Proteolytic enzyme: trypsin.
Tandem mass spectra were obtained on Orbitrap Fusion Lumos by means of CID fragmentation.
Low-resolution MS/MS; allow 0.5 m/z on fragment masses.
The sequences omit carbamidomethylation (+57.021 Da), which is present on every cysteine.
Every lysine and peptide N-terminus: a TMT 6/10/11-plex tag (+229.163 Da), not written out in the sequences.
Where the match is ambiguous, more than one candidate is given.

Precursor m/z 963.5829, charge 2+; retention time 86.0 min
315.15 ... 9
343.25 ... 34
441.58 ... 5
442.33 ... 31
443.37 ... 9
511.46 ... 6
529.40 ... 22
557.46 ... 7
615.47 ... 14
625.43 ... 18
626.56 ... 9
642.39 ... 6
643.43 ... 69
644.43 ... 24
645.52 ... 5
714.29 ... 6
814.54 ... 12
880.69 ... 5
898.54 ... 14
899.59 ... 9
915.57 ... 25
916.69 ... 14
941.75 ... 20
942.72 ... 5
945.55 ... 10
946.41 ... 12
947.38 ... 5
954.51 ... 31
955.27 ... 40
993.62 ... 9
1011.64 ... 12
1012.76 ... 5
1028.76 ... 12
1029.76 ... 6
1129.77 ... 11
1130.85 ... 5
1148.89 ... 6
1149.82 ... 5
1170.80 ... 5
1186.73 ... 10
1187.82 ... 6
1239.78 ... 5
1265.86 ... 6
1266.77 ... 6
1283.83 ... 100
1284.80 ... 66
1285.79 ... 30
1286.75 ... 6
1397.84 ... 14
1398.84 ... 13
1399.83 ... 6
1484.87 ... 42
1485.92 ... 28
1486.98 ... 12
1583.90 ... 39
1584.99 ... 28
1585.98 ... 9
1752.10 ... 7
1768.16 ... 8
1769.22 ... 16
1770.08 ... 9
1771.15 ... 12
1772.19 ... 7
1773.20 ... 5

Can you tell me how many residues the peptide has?
Residue count: 17.

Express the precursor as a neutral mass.
Using (m/z − 1.00728) × 2, the mass is 1925.151 Da.

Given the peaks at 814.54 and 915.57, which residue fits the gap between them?
Spacing 101.03 -> threonine (T), residue mass 101.05.

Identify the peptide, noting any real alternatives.
1) IVSNPGTITGSIGVILR | 0.99

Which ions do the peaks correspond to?
| m/z | ion |
|---|---|
| 315.15 | a(1) |
| 343.25 | b(1) |
| 442.33 | b(2) |
| 443.37 | b(2)+i |
| 511.46 | b(3)-H2O |
| 529.40 | b(3) |
| 557.46 | y(5) |
| 615.47 | a(4) |
| 625.43 | b(4)-H2O |
| 626.56 | b(4)-H2O+i |
| 642.39 | y(13)²⁺ |
| 643.43 | b(4) |
| 644.43 | b(4)+i |
| 814.54 | y(8) |
| 880.69 | b(7)-H2O |
| 898.54 | b(7) |
| 899.59 | b(7)+i |
| 915.57 | y(9) |
| 916.69 | y(9)+i |
| 954.51 | precursor-H2O²⁺ |
| 993.62 | b(8)-H2O |
| 1011.64 | b(8) |
| 1012.76 | b(8)+i |
| 1028.76 | y(10) |
| 1029.76 | y(10)+i |
| 1129.77 | y(11) |
| 1130.85 | y(11)+i |
| 1186.73 | y(12) |
| 1187.82 | y(12)+i |
| 1239.78 | b(11)-NH3 |
| 1265.86 | y(13)-H2O |
| 1266.77 | y(13)-NH3 |
| 1283.83 | y(13) |
| 1284.80 | y(13)+i |
| 1397.84 | y(14) |
| 1398.84 | y(14)+i |
| 1484.87 | y(15) |
| 1485.92 | y(15)+i |
| 1583.90 | y(16) |
| 1584.99 | y(16)+i |
| 1752.10 | b(16) |